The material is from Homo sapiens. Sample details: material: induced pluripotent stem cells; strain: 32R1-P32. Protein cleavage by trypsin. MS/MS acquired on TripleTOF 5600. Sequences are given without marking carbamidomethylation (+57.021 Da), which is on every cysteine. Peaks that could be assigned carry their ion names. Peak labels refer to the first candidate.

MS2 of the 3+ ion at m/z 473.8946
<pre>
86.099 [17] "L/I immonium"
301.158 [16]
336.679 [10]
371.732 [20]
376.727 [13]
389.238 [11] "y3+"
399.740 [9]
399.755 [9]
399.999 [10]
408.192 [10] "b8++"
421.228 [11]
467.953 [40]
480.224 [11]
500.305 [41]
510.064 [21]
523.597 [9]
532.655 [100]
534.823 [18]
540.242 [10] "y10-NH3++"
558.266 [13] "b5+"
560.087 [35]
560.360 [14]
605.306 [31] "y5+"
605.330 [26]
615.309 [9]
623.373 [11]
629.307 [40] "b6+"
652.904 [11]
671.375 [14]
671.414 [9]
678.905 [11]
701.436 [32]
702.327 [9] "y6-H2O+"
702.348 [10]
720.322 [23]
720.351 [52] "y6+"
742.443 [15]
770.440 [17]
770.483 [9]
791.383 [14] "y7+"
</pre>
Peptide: SVHSFAADSEELK
Reliability: 0.90
Alternatives: none in contention
Modified residues: none; Theoretical neutral mass: 1418.6678 Da; Mass error: -4.1 ppm; Matched intensity: 26%; Bonds covered: 5 of 12; From protein: FYVE, RhoGEF and PH domain-containing protein 4 (FGD4, Q96M96); Protein's organism: Homo sapiens; Measured neutral mass: 1418.662 Da; Residues the ladder does not order: S1-F5, S9-E10, E11-K13